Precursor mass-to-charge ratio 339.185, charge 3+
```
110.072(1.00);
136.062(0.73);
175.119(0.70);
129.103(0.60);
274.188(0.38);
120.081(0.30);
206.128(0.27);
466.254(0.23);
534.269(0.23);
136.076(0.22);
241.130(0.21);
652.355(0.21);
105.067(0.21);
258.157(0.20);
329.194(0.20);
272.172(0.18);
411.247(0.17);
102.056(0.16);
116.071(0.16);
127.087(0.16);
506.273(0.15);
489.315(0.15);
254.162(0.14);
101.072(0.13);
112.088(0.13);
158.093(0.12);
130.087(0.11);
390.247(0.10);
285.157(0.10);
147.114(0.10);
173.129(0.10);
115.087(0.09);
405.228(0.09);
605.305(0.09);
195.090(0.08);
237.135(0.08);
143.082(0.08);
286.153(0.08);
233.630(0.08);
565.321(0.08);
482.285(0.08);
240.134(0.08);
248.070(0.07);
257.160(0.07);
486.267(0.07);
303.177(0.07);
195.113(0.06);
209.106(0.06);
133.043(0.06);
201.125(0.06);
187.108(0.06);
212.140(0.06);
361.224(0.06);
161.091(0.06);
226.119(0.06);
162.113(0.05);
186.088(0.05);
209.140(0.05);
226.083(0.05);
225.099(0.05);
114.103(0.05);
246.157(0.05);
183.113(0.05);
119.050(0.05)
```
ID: TRFEAHVR
How sure: 0.99
PTMs: none; Chemical formula: C44H70N16O12; Calculated mass: 1014.5359 Da; Explained intensity: 43%; Bonds covered: 6 of 7; Species: Neurospora crassa; Precursor neutral mass: 1014.533 Da; Stretches of unproven order: T1-R2
What each peak is:
102.06	imm E
110.07	imm H
112.09	imm R-NH3
120.08	imm F
158.09	y_1-NH3
175.12	y_1
206.13	y_3 2+
241.13	b_2-NH3
257.16	y_2-NH3
258.16	b_2
274.19	y_2
405.23	b_3
411.25	y_3
482.29	y_4
506.27	a_4
534.27	b_4
605.31	b_5

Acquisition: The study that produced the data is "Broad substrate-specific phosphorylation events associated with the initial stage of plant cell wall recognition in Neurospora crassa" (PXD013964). Species sampled: Neurospora crassa. Experimental condition: strain: FGSC 2489; genotype: wild type; medium: Vogel's salts, pre-grown on 2% sucrose; treatment: cellobiose; dose: 0.5%; time: 2 minute. Protein cleavage by trypsin. Instrument: Q Exactive.